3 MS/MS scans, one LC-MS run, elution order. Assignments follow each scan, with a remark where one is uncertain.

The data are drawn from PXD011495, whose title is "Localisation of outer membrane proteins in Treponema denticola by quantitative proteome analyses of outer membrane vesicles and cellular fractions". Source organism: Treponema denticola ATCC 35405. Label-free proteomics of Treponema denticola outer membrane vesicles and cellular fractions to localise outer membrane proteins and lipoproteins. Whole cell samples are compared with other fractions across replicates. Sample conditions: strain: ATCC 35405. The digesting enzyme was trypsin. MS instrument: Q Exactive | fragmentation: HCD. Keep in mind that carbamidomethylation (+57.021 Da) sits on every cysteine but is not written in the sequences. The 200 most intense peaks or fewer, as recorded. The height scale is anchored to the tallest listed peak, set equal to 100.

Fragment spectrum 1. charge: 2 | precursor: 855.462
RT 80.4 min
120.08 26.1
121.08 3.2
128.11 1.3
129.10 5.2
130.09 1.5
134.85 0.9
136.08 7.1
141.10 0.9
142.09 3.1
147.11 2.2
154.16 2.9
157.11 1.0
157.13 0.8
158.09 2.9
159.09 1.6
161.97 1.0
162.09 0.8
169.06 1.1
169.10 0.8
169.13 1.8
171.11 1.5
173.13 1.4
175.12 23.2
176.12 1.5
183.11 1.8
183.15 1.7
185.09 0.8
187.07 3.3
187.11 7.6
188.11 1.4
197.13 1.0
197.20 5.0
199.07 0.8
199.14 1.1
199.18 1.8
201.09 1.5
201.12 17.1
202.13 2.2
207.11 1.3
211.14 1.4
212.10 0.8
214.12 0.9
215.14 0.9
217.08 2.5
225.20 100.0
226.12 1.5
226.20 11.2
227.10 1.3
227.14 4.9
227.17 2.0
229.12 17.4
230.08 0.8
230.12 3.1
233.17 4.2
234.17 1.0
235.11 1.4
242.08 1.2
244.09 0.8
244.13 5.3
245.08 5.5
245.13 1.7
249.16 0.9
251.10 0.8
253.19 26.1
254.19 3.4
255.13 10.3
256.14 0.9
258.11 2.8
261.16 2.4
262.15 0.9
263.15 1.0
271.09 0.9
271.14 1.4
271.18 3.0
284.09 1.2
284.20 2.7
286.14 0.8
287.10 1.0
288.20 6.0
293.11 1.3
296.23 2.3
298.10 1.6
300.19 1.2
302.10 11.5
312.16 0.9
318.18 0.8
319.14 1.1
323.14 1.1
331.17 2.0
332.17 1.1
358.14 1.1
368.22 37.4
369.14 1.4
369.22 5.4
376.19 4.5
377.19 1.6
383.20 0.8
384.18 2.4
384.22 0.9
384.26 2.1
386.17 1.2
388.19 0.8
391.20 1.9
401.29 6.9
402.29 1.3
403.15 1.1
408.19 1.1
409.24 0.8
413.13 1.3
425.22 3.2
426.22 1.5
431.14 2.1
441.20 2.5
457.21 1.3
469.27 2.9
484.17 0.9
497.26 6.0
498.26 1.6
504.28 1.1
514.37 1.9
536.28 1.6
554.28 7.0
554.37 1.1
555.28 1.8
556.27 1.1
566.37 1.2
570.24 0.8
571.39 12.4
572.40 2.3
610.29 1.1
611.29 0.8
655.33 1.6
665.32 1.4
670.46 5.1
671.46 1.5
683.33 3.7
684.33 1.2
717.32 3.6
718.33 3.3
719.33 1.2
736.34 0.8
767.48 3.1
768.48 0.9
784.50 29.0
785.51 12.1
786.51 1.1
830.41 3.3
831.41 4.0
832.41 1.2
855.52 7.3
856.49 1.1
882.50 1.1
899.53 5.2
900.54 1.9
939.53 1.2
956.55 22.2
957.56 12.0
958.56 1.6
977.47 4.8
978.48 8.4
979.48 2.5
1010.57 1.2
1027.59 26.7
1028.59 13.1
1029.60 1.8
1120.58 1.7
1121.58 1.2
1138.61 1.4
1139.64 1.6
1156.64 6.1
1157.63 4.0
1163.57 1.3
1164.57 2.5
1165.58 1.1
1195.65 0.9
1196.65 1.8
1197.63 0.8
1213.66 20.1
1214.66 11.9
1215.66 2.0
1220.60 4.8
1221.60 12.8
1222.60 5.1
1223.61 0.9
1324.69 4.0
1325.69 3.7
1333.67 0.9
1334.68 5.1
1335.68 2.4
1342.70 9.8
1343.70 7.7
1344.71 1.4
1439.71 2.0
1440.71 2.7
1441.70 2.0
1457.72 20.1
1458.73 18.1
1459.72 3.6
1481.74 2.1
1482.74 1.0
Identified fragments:
175.12,y1 +R
288.20,y2 +L
401.29,y3 +L
514.37,y4 +L
571.39,y5 +G
670.46,y6 +V
784.50,y7 +N
899.53,y8 +D
956.55,y9 +G
1027.59,y10 +A
1156.64,y11 +E
1213.66,y12 +G
1342.70,y13 +E
1457.72,y14 +D
253.19,b2 +(+26)-LL
368.22,b3 +D
497.26,b4 +E
554.28,b5 +G
683.33,b6 +E
157.11,y1-18
158.09,y1-17
271.18,y2-17
384.26,y3-17
554.37,y5-17
767.48,y7-17
882.50,y8-17
939.53,y9-17
1010.57,y10-17
1138.61,y11-18
1195.65,y12-18
1324.69,y13-18
1439.71,y14-18
1440.71,y14-17
665.32,b6-18
225.20,a2
469.27,a4
655.33,a6
169.06,internal EG-18
171.11,internal GL
187.07,internal EG
199.18,internal LL-28
201.09,internal EA
201.12,internal LD-28
214.12,internal NV
217.08,internal DE-28
227.17,internal LL
229.12,internal LD
230.08,internal DN
244.09,internal AGD
245.08,internal DE
258.11,internal GEA
271.14,internal NVG
284.09,internal DEG-18
284.20,internal GLL
287.10,internal GDN
302.10,internal DEG
358.14,internal AGDN
384.22,internal NVGL
386.17,internal GDNV
431.14,internal DEGE
176.12,y1 iso1
202.13,internal LD-28 iso1
226.20,a2 iso1
230.12,internal LD iso1
254.19,b2 iso1
369.22,b3 iso1
402.29,y3 iso1
498.26,b4 iso1
555.28,b5 iso1
572.40,y5 iso1
684.33,b6 iso1
768.48,y7-17 iso1
785.51,y7 iso1
786.51,y7 iso2
900.54,y8 iso1
957.56,y9 iso1
958.56,y9 iso2
1028.59,y10 iso1
1029.60,y10 iso2
1157.63,y11 iso1
1214.66,y12 iso1
1215.66,y12 iso2
1325.69,y13-18 iso1
1343.70,y13 iso1
1344.71,y13 iso2
1458.73,y14 iso1
1459.72,y14 iso2
Putative peptide: (+26)-LLDEGEAGDNVGLLLR
Estimated probability: 80%
Neutral mass: 1708.909 Da

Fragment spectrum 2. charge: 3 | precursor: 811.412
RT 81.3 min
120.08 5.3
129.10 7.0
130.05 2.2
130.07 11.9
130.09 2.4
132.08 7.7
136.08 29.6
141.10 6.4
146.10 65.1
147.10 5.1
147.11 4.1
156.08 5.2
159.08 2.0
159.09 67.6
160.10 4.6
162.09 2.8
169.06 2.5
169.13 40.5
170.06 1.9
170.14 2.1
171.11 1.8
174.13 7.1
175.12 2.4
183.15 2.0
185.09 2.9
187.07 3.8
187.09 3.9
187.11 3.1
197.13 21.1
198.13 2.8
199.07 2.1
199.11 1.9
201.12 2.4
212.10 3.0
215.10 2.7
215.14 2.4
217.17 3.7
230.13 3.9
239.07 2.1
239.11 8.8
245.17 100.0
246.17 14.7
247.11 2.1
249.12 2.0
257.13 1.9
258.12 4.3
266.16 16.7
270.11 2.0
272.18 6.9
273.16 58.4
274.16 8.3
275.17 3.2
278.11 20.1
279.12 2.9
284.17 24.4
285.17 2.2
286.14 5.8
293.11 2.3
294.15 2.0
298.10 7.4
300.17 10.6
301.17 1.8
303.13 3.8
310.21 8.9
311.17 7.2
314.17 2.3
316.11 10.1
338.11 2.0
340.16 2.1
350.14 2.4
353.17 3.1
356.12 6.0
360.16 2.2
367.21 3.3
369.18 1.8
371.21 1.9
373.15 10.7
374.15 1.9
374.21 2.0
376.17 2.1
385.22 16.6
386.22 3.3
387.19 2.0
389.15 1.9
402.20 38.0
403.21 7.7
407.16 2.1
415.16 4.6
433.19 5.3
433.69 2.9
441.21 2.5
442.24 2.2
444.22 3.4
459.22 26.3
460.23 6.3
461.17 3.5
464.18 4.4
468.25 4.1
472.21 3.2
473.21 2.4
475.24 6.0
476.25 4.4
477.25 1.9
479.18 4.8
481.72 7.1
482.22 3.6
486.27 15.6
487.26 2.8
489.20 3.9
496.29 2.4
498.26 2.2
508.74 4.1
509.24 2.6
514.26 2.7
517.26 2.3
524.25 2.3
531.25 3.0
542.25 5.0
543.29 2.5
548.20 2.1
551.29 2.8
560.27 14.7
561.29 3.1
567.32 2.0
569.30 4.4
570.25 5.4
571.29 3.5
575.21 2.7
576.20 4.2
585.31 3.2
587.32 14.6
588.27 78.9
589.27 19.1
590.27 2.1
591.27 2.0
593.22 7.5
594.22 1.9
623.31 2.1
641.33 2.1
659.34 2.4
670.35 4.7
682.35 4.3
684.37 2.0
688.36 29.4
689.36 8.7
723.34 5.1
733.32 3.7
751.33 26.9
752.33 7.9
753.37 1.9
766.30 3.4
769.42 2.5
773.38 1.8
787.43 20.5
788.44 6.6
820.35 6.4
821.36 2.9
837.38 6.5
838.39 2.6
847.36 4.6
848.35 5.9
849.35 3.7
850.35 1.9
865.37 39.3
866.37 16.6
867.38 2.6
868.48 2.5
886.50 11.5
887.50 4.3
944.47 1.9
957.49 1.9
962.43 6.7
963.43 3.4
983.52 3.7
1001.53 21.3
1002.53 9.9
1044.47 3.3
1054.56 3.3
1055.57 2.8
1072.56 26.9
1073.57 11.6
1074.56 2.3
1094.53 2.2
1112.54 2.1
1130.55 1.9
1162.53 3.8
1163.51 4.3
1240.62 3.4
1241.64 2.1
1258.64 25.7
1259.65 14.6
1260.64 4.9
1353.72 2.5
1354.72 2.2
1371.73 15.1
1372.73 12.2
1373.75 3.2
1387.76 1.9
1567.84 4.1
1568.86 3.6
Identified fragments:
147.11,y1 +K
284.17,y2 +H
385.22,y3 +T
486.27,y4 +T
587.32,y5 +T
688.36,y6 +T
787.43,y7 +V
886.50,y8 +V
1001.53,y9 +D
1072.56,y10 +A
1258.64,y11 +W
1371.73,y12 +L
1567.84,y14 +PV
273.16,b2 +(+26)-VF
402.20,b3 +E
459.22,b4 +G
588.27,b5 +E
751.33,b6 +Y
865.37,b7 +N
962.43,b8 +P
129.10,y1-18
130.09,y1-17
266.16,y2-18
367.21,y3-18
569.30,y5-18
670.35,y6-18
769.42,y7-18
868.48,y8-18
983.52,y9-18
1054.56,y10-18
1240.62,y11-18
1353.72,y12-18
441.21,b4-18
733.32,b6-18
847.36,b7-18
848.35,b7-17
1044.47,b9-17
245.17,a2
374.21,a3
560.27,a5
723.34,a6
837.38,a7
169.06,internal EG-18
169.13,internal PV-28
187.07,internal EG
187.11,internal DV-28
197.13,internal PV
201.12,internal VT
212.10,internal NP
215.10,internal DV
230.13,internal WA-28
239.11,internal TH
258.12,internal WA
272.18,internal LW-28
278.11,internal YN
286.14,internal ADV
293.11,internal EY
298.10,internal EGE-18
300.17,internal LW
310.21,internal PVL
311.17,internal NPV
314.17,internal DVV
316.11,internal EGE
340.16,internal TTH
350.14,internal GEY
371.21,internal LWA
373.15,internal WAD
389.15,internal EYN-18
407.16,internal EYN
464.18,internal GEYN
479.18,internal EGEY
496.29,internal PVLW
682.35,internal PVLWAD
120.08,Imm-F
136.08,Imm-Y
159.09,Imm-W
160.10,Imm-W iso1
170.14,internal PV-28 iso1
198.13,internal PV iso1
246.17,a2 iso1
274.16,b2 iso1
279.12,internal YN iso1
285.17,y2 iso1
301.17,internal LW iso1
374.15,internal WAD iso1
386.22,y3 iso1
403.21,b3 iso1
460.23,b4 iso1
589.27,b5 iso1
590.27,b5 iso2
689.36,y6 iso1
752.33,b6 iso1
788.44,y7 iso1
838.39,a7 iso1
849.35,b7-17 iso1
850.35,b7-17 iso2
866.37,b7 iso1
867.38,b7 iso2
887.50,y8 iso1
963.43,b8 iso1
1002.53,y9 iso1
1073.57,y10 iso1
1074.56,y10 iso2
1259.65,y11 iso1
1260.64,y11 iso2
1354.72,y12-18 iso1
1372.73,y12 iso1
1568.86,y14 iso1
Putative peptide: (+26)-VFEGEYNPVLWADVVTTTTHK
Estimated probability: 90%
Neutral mass: 2431.214 Da

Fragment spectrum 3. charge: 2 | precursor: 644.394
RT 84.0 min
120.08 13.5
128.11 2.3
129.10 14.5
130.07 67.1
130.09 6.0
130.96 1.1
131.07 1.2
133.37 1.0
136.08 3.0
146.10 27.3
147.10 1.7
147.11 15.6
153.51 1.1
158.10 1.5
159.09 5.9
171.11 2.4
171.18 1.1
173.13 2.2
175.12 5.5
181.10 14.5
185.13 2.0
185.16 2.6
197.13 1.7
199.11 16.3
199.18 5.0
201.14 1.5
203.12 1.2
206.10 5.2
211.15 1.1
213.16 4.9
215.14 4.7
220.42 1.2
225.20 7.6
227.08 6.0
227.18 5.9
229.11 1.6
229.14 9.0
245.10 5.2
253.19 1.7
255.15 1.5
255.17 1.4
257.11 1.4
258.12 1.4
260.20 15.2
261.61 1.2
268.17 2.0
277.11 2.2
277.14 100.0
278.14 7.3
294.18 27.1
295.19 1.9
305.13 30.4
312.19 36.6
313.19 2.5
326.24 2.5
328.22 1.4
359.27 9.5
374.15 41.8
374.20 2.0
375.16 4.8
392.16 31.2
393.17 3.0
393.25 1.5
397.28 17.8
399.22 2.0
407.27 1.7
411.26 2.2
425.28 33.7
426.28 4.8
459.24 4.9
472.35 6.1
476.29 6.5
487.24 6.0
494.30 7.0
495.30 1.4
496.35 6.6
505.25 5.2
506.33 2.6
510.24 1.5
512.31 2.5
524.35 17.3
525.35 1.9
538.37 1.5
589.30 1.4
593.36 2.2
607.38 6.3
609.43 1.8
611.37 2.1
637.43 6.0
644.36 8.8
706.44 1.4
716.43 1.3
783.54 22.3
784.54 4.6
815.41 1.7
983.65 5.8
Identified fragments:
147.11,y1 +K
260.20,y2 +L
359.27,y3 +V
472.35,y4 +I
783.54,y7 +PTL
983.65,y9 +SI
305.13,b2 +(+26)-FM
392.16,b3 +S
505.25,b4 +I
129.10,y1-18
130.09,y1-17
374.15,b3-18
487.24,b4-18
146.10,a1
277.14,a2
171.11,internal PT-28
181.10,internal PT-18
185.16,internal IV-28
197.13,internal TL-18
199.11,internal PT
199.18,internal LI-28
211.15,internal IP
213.16,internal IV
215.14,internal TL
227.18,internal LI
294.18,internal IPT-18
312.19,internal IPT
326.24,internal LIV
328.22,internal TLI
399.22,internal SIPT
425.28,internal IPTL
524.35,internal PTLIV
637.43,internal PTLIVL
120.08,Imm-F
278.14,a2 iso1
295.19,internal IPT-18 iso1
313.19,internal IPT iso1
375.16,b3-18 iso1
393.17,b3 iso1
426.28,internal IPTL iso1
525.35,internal PTLIV iso1
784.54,y7 iso1
Putative peptide: (+26)-FMSIPTLIVLK
Estimated probability: 90%
Neutral mass: 1286.773 Da